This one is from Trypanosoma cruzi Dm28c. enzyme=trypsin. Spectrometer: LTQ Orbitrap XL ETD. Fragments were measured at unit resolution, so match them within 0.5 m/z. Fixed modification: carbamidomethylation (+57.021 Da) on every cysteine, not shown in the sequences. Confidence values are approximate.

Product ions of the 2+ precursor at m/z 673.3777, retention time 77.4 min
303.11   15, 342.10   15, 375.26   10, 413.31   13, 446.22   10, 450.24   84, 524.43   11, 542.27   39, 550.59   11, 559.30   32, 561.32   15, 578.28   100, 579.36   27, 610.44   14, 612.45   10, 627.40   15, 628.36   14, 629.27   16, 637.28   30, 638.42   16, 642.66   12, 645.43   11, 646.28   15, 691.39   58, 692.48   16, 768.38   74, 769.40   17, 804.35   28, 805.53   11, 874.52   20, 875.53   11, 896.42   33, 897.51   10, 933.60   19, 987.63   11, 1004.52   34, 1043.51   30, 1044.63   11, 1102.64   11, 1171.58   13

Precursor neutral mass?
Evaluating 2 × (m/z − 1.00728) gives 1344.741 Da.

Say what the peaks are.
y2 at 303.11, b3 at 342.10, b4 at 413.31, y3 at 450.24, b5 at 542.27, y9^2 at 559.30, y4-NH3 at 561.32, y4 at 578.28, y4 isotope at 579.36, b6-H2O at 637.28, b6-H2O isotope at 638.42, y5 at 691.39, y5 isotope at 692.48, b7 at 768.38, b7 isotope at 769.40, y6 at 804.35, y6 isotope at 805.53, b8 at 896.42, b8 isotope at 897.51, y7 at 933.60, y8 at 1004.52, b9 at 1043.51, b9 isotope at 1044.63, b10 at 1171.58

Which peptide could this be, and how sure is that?
DIIAELLQFQR, probability 99%

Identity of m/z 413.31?
At m/z 413.31 the ion is b4, which denotes the first 4 residues (DIIA), charge 1+.

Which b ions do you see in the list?
b3, b4, b5, b7, b8, b9 and b10.